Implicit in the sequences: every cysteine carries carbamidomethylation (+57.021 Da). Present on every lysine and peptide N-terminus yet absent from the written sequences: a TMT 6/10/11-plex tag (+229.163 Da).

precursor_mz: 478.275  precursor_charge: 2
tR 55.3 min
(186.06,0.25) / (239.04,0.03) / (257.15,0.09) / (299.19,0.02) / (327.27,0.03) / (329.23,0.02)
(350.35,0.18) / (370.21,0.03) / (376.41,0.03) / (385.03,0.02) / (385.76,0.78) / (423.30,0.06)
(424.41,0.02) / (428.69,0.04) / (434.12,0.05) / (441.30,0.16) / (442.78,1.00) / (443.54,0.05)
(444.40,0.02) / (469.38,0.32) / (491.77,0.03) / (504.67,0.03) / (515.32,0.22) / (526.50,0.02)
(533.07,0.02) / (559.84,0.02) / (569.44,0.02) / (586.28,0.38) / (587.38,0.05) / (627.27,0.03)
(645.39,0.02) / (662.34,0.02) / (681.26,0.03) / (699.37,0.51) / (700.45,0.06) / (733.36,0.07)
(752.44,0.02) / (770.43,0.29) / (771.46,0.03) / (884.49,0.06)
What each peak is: b5 (699.37), b4 (586.28), parent-H2O 2+ (469.38), b3 (515.32), y4 (441.30), y2 (257.15), b5 isotope (700.45), y4-H2O (423.30), b4 isotope (587.38), y2-H2O (239.04), y3 (370.21), y6 (627.27), y4-H2O isotope (424.41), b1 (329.23)
Proposed sequence: VDAALHT (0.99)
Modifications: only the fixed ones | Elemental formula: C39[13C]4H71N10[15N]O13 | Share of listed intensity explained: 39% | Cleavages seen: 4 of 6 | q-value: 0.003 | Precursor neutral mass: 954.535 Da | Specificity: one end was not made by the enzyme | Residues whose order the peaks leave open: D2-A3, H6-T7

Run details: Species in the dataset: Homo sapiens and Mus musculus. Sample conditions: material: sorted blood reticulocytes; method: TMT multiplexed, SPS-MS3 with FAIMS; fraction: BPRP fraction 07. The proteins underwent trypsin digestion. Fragmentation was carried out by CID. Expect fragment mass errors of up to 0.5 m/z.